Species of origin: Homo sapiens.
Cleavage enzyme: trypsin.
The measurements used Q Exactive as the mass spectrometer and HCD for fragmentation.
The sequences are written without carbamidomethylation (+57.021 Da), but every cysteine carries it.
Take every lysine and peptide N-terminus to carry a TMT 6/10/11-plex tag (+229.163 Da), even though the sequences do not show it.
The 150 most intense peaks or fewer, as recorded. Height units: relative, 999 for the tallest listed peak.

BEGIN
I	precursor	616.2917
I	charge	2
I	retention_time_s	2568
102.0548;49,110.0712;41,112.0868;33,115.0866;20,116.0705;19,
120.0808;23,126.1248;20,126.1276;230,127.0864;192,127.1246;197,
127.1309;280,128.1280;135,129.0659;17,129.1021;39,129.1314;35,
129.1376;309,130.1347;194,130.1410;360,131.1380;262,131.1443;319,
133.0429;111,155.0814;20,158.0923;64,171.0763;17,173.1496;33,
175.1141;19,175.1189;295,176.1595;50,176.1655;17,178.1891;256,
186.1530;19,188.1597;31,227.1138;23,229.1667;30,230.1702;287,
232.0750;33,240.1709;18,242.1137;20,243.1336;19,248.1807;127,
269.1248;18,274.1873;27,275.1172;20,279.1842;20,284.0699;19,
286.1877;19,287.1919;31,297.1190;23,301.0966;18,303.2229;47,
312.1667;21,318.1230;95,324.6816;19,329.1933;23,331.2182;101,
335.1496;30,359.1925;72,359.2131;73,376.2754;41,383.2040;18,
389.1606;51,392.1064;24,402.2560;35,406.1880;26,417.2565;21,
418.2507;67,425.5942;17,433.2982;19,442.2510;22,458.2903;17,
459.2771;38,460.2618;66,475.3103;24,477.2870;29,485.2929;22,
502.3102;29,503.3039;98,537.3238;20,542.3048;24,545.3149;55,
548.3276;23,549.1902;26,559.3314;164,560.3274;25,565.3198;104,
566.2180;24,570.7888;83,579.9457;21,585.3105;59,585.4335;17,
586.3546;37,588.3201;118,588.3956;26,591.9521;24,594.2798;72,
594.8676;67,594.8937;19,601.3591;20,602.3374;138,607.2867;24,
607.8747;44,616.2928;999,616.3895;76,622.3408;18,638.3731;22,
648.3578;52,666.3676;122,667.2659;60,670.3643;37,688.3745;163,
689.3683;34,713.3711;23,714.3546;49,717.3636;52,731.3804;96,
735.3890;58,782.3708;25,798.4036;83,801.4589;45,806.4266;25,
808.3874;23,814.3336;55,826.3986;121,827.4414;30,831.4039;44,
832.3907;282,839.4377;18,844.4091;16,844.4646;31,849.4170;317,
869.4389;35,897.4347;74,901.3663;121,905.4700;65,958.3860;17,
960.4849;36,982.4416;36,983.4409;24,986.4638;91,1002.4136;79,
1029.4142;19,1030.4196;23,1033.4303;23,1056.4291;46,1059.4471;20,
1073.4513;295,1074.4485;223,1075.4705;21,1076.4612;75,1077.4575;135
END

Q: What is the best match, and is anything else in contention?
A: TSFTCACR
Assignment confidence: 0.99

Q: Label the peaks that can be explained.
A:
y1: 175.1189
y2: 335.1496
y3: 406.1880
y4: 566.2180
y5: 667.2659
y6: 814.3336
y7: 901.3663
b1: 331.2182
b2: 418.2507
b3: 565.3198
b4: 666.3676
b5: 826.3986
b6: 897.4347
y1-17: 158.0923
y2-17: 318.1230
y3-17: 389.1606
y4-17: 549.1902
b4-18: 648.3578
b5-18: 808.3874
a1: 303.2229
a3: 537.3238
a4: 638.3731
a5: 798.4036
a6: 869.4389
parent-18(2+): 607.2867
parent(2+): 616.2928
int CAC: 392.1064
immonium R-17: 112.0868
immonium F: 120.0808
immonium C(cam): 133.0429
cleaved tag: 230.1702
tag reporter: 126.1248
tag reporter: 126.1276
tag reporter: 127.1246
tag reporter: 127.1309
tag reporter: 128.1280
tag reporter: 129.1314
tag reporter: 129.1376
tag reporter: 130.1347
tag reporter: 130.1410
tag reporter: 131.1380
tag reporter: 131.1443

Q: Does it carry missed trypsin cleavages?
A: No.